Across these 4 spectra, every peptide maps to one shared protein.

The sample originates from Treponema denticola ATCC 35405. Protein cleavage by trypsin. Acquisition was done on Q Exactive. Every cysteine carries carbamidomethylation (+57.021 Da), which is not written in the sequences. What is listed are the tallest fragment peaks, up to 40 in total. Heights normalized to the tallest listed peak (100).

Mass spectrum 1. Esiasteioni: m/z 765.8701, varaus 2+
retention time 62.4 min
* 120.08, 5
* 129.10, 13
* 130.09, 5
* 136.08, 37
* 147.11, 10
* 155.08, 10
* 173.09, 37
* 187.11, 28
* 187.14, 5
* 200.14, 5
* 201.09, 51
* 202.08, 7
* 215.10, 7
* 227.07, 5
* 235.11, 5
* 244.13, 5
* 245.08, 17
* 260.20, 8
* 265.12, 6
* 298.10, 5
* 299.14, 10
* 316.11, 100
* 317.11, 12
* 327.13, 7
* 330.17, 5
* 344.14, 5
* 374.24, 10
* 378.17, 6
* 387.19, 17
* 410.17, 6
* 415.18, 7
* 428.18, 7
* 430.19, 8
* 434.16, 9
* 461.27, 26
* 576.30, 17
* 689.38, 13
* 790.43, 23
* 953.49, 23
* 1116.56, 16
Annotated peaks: y_1-H2O = 129.10 | y_1-NH3 = 130.09 | immonium Y = 136.08 | y_1 = 147.11 | a_2 = 173.09 | int DV-CO = 187.11 | b_2 = 201.09 | int SN = 202.08 | int DV = 215.10 | int ED-H2O = 227.07 | int ED = 245.08 | y_2 = 260.20 | int YT = 265.12 | b_3-H2O = 298.10 | int YY-CO = 299.14 | b_3 = 316.11 | int YY = 327.13 | int TLD = 330.17 | int EDV = 344.14 | y_3 = 374.24 | int DVY = 378.17 | a_4 = 387.19 | int YYT-H2O = 410.17 | b_4 = 415.18 | int YYT = 428.18 | int LDSN = 430.19 | y_4 = 461.27 | y_5 = 576.30 | y_6 = 689.38 | y_7 = 790.43 | y_8 = 953.49 | y_9 = 1116.56
Candidates:
1. AEDVYYTLDSNLK [99%]

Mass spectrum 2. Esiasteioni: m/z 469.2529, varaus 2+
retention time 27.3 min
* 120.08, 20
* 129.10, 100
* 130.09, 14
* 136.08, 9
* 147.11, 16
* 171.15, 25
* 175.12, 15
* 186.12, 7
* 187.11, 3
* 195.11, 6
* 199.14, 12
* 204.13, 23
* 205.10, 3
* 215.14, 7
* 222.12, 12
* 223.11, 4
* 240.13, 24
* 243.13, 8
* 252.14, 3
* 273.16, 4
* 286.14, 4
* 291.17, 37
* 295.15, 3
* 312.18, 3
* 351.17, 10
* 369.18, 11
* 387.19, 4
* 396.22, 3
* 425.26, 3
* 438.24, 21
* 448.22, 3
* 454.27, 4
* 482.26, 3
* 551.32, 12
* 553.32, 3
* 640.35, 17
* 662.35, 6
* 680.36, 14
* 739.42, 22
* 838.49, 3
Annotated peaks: immonium F = 120.08 | y_1-H2O = 129.10 | y_1-NH3 = 130.09 | y_1 = 147.11 | y_2-H2O = 186.12 | y_2-NH3 = 187.11 | y_2 = 204.13 | int EL-CO = 215.14 | b_2-H2O = 240.13 | int EL = 243.13 | y_3-H2O = 273.16 | y_3 = 291.17 | b_3-H2O = 369.18 | y_7-NH3²⁺ = 396.22 | y_4 = 438.24 | b_4-H2O = 482.26 | y_5 = 551.32 | y_6-H2O = 662.35 | y_6 = 680.36
Candidates:
1. EKELFSGK [99%]
Probable second peptide in the scan: VVVSQIHR (2+, m/z 469.28): y_1 = 175.12 | b_2 = 199.14 | y_2 = 312.18 | y_3 = 425.26 | y_4 = 553.32 | y_5 = 640.35 | y_6 = 739.42 | y_7 = 838.49

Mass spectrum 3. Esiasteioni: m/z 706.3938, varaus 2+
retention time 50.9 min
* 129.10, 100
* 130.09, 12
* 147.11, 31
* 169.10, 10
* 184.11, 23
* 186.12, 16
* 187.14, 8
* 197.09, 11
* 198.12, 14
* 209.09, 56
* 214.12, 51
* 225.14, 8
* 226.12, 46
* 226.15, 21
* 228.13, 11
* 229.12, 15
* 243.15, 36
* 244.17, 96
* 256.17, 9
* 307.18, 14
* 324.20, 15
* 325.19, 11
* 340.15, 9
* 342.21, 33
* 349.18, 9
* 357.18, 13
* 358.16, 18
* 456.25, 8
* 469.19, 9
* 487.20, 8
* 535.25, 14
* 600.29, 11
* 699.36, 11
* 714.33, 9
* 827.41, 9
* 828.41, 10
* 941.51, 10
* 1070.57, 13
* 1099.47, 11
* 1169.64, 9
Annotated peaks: y_1-H2O = 129.10 | y_1-NH3 = 130.09 | y_1 = 147.11 | b_2-H2O = 225.14 | b_2-NH3 = 226.12 | y_2-H2O = 226.15 | int LN = 228.13 | int VE = 229.12 | b_2 = 243.15 | y_2 = 244.17 | b_3-H2O = 324.20 | b_3-NH3 = 325.19 | int VEE-H2O = 340.15 | b_3 = 342.21 | int ELN = 357.18 | int VEE = 358.16 | int VELN = 456.25 | int EEVE = 487.20 | b_6 = 699.36 | b_7 = 828.41 | y_9 = 1070.57 | y_10 = 1169.64
Candidates:
1. NKVEEVELNIPK [99%]

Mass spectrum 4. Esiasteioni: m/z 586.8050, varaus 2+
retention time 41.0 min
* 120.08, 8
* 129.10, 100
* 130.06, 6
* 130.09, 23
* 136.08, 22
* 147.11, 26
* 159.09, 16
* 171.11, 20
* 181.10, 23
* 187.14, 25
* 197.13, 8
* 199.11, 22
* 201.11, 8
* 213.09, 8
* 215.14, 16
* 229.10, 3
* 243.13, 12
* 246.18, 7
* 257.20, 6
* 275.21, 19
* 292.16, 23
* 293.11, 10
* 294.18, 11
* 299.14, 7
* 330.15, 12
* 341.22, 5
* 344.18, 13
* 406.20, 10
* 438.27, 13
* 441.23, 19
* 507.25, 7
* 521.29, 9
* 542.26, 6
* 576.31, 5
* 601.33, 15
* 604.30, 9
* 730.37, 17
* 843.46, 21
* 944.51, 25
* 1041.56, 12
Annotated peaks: y_1-H2O = 129.10 | y_1-NH3 = 130.09 | immonium Y = 136.08 | y_1 = 147.11 | a_2 = 201.11 | b_2 = 229.10 | y_2-H2O = 257.20 | y_2 = 275.21 | b_3 = 330.15 | int TIE = 344.18 | int IEY = 406.20 | y_3 = 438.27 | int PTIE = 441.23 | int TIEY = 507.25 | y_8²⁺ = 521.29 | y_4 = 601.33 | int PTIEY = 604.30 | y_5 = 730.37 | y_6 = 843.46 | y_7 = 944.51 | y_8 = 1041.56
Candidates:
1. MPTIEYYKK [99%]

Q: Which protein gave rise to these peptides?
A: Probable cytosol aminopeptidase (pepA, Q73QZ3).

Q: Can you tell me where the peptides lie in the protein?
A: EKELFSGK (31-38), AEDVYYTLDSNLK (39-51), NKVEEVELNIPK (83-94), MPTIEYYKK (393-401).

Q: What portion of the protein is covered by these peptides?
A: Coverage: 42 of 476 residues, 9%.